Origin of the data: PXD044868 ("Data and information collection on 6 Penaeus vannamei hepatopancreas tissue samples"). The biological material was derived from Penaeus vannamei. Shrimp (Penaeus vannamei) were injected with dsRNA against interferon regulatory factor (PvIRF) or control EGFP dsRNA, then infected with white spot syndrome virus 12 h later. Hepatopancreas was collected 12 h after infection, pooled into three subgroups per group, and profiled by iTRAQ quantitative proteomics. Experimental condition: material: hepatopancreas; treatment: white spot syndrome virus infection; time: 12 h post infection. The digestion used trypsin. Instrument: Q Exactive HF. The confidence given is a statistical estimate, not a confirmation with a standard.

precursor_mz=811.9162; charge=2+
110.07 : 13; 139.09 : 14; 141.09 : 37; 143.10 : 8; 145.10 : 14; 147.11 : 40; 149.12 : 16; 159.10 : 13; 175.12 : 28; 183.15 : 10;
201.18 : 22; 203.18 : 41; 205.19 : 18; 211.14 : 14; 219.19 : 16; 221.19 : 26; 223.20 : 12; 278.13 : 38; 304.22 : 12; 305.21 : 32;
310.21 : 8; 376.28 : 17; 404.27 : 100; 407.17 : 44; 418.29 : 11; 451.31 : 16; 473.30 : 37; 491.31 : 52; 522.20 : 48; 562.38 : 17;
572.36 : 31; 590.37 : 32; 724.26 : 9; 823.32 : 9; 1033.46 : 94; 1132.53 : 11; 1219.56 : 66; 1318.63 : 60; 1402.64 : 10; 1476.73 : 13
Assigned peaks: y_1 at 175.12, y_2 at 278.13, y_3 at 407.17, y_4 at 522.20, y_6 at 724.26, y_7 at 823.32, y_9 at 1033.46, y_10 at 1132.53, y_11 at 1219.56, b_3 at 590.37, b_3-H2O at 572.36, a_1 at 376.28, a_3 at 562.38, int PI-CO at 183.15, int PI at 211.14, int VPI at 310.21
Proposed peptides:
#1 (+304.21)-VSVPIVSDDECR, confident, 99%
Modified residues: an iTRAQ 8-plex tag on the N-terminus | Formula: C61[13C]7H115N18[15N]O24S | Theoretical neutral mass: 1621.8288 Da | Explained intensity: 43% | Bond coverage: 9 of 11 | Order taken from the database: P4-I5, S7-D8